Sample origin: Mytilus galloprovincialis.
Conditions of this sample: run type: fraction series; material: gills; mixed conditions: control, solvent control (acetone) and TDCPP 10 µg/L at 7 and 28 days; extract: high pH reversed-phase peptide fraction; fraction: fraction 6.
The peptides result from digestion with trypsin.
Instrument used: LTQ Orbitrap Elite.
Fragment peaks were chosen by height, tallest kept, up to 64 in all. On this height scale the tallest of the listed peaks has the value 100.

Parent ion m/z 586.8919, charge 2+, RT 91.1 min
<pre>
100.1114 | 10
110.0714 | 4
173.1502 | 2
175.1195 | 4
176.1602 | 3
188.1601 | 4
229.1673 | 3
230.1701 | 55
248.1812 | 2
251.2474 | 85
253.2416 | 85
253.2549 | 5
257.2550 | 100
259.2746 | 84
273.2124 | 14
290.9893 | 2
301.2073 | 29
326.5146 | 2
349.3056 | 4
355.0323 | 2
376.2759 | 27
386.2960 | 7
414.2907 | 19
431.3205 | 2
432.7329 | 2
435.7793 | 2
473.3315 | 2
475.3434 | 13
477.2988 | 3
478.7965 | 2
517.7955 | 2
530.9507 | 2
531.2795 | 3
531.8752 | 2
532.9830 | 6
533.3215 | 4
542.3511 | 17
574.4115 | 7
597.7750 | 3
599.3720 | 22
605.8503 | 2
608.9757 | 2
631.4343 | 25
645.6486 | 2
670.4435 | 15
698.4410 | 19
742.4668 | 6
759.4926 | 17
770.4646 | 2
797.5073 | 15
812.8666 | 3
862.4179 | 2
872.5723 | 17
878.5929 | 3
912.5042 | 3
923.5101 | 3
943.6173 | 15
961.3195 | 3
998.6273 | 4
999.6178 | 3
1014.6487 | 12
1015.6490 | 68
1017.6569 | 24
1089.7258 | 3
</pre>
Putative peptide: (tmt)-ALQGVVK(tmt) (very high, 99%)
Mods: a TMT 6/10/11-plex tag on the N-terminus and a TMT 6/10/11-plex tag on K7
Precursor error: -0.2 ppm
Intensity explained: 35%
Bonds covered: 6 of 6
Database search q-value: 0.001
Protein's organism: Mytilus galloprovincialis
Fragment assignments:
whole tag: 230.1701
a1: 273.2124
b1: 301.2073
y1: 376.2759
a2: 386.2960
b2: 414.2907
y2: 475.3434
b3: 542.3511
y3: 574.4115
b4: 599.3720
y4: 631.4343
a5: 670.4435
b5: 698.4410
y5-NH3: 742.4668
y5: 759.4926
b6: 797.5073
y6: 872.5723